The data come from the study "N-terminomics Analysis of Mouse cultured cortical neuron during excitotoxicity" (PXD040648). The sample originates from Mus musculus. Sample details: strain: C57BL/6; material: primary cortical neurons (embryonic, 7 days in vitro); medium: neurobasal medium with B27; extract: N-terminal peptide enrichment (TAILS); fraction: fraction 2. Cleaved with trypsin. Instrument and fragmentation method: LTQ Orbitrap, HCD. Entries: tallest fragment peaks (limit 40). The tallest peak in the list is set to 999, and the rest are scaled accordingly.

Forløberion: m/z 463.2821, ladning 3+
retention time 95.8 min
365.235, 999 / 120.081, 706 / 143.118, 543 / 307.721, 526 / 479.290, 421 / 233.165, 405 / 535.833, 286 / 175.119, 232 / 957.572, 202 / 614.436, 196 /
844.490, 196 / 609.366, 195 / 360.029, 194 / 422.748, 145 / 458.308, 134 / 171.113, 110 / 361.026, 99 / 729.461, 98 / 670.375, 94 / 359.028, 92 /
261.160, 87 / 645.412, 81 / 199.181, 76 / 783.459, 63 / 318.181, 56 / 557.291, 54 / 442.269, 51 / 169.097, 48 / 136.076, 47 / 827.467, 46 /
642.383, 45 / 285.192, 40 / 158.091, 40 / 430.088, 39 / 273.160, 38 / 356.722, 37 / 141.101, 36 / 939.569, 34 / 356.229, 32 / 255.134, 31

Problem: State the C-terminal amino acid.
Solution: Arginine [R].

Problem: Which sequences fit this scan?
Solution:
1) GLFIIDDK[Dimethyl]GILR, fairly high

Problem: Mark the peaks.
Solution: 175.119 = y(1), 458.308 = y(4), 614.436 = y(5), 307.721 = y(5) 2+, 729.461 = y(6), 365.235 = y(6) 2+, 844.490 = y(7), 422.748 = y(7) 2+, 957.572 = y(8), 479.290 = y(8) 2+, 535.833 = y(9) 2+, 609.366 = y(10) 2+, 171.113 = b(2), 318.181 = b(3), 158.091 = y(1)-NH3, 356.229 = y(6)-H2O 2+, 356.722 = y(6)-NH3 2+, 827.467 = y(7)-NH3, 939.569 = y(8)-H2O, 143.118 = a(2), 233.165 = internal-LF-CO, 261.160 = internal-LF, 442.269 = internal-DK[Dimethyl]GI, 120.081 = F immonium

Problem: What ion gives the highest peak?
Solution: At m/z 365.235: y(6) 2+, corresponding to the last 6 residues (DKGILR), charge 2+.

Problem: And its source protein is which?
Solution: Peroxiredoxin-1 (Prdx1, P35700), residues 129 to 140.

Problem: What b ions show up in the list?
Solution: b2 and b3.

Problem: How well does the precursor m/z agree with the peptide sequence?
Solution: From the calculated m/z, 463.2818, an error of +0.7 ppm follows.